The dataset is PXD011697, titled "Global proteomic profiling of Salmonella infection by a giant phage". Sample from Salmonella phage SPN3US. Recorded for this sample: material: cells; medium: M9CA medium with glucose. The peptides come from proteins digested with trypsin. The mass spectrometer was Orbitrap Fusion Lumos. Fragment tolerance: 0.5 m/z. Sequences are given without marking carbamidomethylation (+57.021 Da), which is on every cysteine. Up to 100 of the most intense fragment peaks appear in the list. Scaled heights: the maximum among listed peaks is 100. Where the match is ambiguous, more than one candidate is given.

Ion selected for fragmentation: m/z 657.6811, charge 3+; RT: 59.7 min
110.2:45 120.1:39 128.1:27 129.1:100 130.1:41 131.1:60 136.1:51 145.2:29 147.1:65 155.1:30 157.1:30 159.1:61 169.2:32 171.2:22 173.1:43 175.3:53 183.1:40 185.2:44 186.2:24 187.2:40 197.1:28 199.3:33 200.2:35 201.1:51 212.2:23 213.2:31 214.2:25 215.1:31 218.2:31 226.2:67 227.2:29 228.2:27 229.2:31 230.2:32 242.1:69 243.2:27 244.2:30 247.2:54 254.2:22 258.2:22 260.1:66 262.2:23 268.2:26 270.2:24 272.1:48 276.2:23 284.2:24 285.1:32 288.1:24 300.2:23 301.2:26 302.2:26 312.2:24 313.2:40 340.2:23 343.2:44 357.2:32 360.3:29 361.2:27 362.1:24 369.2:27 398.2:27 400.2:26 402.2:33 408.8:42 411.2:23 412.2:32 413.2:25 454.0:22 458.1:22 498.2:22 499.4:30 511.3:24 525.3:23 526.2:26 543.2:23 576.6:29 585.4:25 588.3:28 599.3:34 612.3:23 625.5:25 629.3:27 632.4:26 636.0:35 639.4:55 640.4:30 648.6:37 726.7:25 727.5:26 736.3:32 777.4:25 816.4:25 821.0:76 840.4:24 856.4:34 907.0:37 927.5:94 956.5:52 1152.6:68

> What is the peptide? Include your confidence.
SATASTATQPKPLEWLNR
Assignment confidence: 99%
Not ruled out: none

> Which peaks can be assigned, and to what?
ion	m/z
y1	175.3
y2^2	145.2
y3	402.2
y4	588.3
y7	927.5
y9	1152.6
y13^2	777.4
y14^2	821.0
y15^2	856.4
y16^2	907.0
b3	260.1
y1-18	157.1
b3-18	242.1
b5-18	400.2
a2	131.1

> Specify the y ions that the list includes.
y1, y2, y3, y4, y7, y9, y13, y14, y15 and y16.

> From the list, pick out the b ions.
b3.